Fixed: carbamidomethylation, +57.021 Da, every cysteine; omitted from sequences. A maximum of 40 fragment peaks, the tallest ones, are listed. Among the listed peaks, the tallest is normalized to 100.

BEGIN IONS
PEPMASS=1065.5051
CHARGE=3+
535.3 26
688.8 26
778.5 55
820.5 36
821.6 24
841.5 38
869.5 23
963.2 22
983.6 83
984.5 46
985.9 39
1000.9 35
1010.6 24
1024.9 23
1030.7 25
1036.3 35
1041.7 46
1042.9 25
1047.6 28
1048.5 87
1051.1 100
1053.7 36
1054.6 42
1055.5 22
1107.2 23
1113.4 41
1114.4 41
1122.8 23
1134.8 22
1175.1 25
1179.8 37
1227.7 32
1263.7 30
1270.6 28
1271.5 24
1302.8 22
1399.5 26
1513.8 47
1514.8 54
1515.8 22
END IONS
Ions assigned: y8 = 820.5 | y9 = 983.6 | y10 = 1054.6 | y12 = 1270.6 | y13 = 1399.5 | y14 = 1513.8 | y19(2+) = 1041.7 | b7 = 869.5 | b9 = 1113.4 | b10 = 1227.7 | b14(2+) = 841.5 | b16(2+) = 963.2 | y8 isotope = 821.6 | y9 isotope = 984.5 | y10 isotope = 1055.5 | y12 isotope = 1271.5 | y14 isotope = 1514.8
Likeliest peptide: YADEFKDMINQLNVNEDTAYEVFAGVAK
Confidence: strong, 90%
Modified residues: none | Molecular formula: C142H212N34O48S | Mass error: +0.6 ppm | Order not shown by the fragments: Y1-D7, M8-I9, Q11-V14, D17-T18, E21-K28

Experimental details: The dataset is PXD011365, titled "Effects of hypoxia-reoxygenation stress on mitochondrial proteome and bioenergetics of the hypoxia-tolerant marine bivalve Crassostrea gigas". The sample derives from Magallana gigas. The sample: material: gill mitochondria; extract: phosphoprotein-enriched mitochondrial proteins. Digestion protease: trypsin. Low-resolution MS/MS; allow 0.5 m/z on fragment masses.